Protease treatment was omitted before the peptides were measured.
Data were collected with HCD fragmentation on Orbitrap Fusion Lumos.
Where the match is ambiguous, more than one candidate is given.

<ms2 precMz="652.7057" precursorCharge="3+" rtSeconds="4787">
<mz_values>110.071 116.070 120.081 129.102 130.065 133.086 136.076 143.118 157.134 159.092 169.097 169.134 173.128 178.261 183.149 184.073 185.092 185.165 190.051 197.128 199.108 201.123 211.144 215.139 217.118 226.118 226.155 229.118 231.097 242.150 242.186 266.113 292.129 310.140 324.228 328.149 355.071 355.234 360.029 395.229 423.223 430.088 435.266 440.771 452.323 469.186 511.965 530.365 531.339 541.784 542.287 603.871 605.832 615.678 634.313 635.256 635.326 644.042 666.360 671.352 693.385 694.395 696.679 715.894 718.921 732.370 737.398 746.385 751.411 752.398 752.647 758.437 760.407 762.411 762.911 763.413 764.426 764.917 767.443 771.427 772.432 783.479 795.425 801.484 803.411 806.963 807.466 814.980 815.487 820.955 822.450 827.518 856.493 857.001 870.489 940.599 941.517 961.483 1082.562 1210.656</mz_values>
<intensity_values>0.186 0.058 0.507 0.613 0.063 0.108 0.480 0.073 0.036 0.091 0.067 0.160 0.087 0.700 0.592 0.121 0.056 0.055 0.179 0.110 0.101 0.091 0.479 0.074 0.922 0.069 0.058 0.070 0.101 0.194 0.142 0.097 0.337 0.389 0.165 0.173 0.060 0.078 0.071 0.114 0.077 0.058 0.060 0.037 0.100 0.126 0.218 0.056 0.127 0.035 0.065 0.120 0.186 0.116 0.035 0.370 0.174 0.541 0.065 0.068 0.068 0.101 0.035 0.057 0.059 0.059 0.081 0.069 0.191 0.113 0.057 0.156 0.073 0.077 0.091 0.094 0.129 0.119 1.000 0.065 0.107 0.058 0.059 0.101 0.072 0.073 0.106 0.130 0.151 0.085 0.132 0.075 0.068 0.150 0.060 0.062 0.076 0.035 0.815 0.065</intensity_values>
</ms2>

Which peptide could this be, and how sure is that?
#1 (-17.03)-QTPLPLIKPYAGPRLPPD | near certain, 99%

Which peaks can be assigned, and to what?
m/z 767.44: y14(2+)
m/z 1082.56: y10
m/z 136.08: immonium Y
m/z 310.14: b3
m/z 292.13: b3-H2O
m/z 751.41: y7
m/z 605.83: y11(2+)
m/z 328.15: y3
m/z 324.23: int(LPL)
m/z 758.44: b14(2+)
m/z 815.49: b15(2+) 13C
m/z 822.45: y8
m/z 814.98: b15(2+)
m/z 395.23: a4
m/z 231.10: y2
m/z 452.32: int(PLIK)
m/z 423.22: b4
m/z 226.12: int(AGP)
m/z 1210.66: y11
m/z 718.92: y13(2+)
m/z 185.09: a2
m/z 541.78: y10(2+)

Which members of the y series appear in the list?
y2, y3, y7, y8, y10, y11, y13 and y14.